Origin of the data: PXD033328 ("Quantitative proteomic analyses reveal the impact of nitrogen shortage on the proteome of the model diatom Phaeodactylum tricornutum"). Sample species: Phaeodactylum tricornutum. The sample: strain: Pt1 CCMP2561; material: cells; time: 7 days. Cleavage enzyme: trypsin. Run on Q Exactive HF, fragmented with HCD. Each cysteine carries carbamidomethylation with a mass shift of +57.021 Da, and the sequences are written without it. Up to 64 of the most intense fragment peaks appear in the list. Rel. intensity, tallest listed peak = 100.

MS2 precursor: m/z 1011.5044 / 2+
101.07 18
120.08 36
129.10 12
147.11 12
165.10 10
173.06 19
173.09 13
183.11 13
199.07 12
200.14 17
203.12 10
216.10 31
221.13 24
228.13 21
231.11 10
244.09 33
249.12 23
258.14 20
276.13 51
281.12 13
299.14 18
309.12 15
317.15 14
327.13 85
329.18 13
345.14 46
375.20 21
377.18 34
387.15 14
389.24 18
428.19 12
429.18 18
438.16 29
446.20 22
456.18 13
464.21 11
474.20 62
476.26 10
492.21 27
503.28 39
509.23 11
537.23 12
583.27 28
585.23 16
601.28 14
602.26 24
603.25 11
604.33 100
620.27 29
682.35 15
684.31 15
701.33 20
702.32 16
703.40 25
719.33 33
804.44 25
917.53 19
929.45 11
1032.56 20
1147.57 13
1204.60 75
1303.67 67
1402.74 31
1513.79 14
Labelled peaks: 101.07 Q immonium; 120.08 F immonium; 129.10 y1-H2O+; 147.11 y1+; 173.06 b2+; 173.09 int AT; 200.14 int QV-CO; 216.10 a3+; 221.13 int TF-CO; 228.13 int QV; 231.11 int TF-H2O; 244.09 b3+; 249.12 int TF; 258.14 y2-H2O+; 317.15 a4+; 327.13 b4-H2O+; 329.18 int TNI; 345.14 b4+; 375.20 int FQV; 377.18 int TFQ; 387.15 int VGDD; 389.24 y3+; 464.21 a5+; 474.20 b5-H2O+; 492.21 b5+; 503.28 y4+; 602.26 b6-H2O+; 604.33 y5+; 620.27 b6+; 701.33 b7-H2O+; 703.40 y6+; 719.33 b7+; 804.44 y7+; 917.53 y8+; 1032.56 y9+; 1147.57 y10+; 1204.60 y11+; 1303.67 y12+; 1402.74 y13+
Ranked matches:
1) N(+0.98)GATFQVVGDDLTVTNIEK (very strong)
Elemental formula: C87H140N22O33 | Monoisotopic mass: 2020.9953 Da | Mass error: -0.5 ppm | Backbone bonds with an ion: 16 of 18 | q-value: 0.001 | Protein match: phosphopyruvate hydratase (Q5WQL9) | Stretches of unproven order: N1-G2, I17-E18